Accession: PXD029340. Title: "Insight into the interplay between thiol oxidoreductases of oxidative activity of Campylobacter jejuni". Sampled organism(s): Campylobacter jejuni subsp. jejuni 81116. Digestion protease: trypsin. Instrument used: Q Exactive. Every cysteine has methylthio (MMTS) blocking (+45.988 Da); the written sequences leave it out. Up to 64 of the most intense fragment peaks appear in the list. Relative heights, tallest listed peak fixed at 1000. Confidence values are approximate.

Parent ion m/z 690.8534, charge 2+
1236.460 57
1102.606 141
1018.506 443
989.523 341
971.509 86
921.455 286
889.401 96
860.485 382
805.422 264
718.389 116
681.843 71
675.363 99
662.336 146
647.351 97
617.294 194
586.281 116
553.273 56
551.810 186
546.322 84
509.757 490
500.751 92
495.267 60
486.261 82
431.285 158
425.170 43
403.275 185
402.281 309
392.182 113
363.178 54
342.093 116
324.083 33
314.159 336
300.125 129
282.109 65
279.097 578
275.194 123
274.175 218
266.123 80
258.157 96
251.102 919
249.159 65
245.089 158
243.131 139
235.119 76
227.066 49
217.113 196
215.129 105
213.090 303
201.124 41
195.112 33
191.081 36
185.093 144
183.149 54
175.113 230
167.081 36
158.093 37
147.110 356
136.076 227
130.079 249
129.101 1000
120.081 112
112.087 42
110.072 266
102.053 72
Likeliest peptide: DYLEGKEDGVKK, 90%
Modifications: none
Elemental formula: C60H97N15O22
Theoretical neutral mass: 1379.6933 Da
Precursor mass error: -0.7 ppm
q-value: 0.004
Measured neutral mass: 1379.692 Da
Matched peaks:
129.101 y1-H2O
251.102 a2
279.097 b2
860.485 y8
989.523 y9
136.076 imm Y
551.810 y10^2+
1102.606 y10
392.182 b3
675.363 y6
971.509 y9-H2O
546.322 y5
486.261 y9-H2O^2+
681.843 parent-H2O^2+
495.267 y9^2+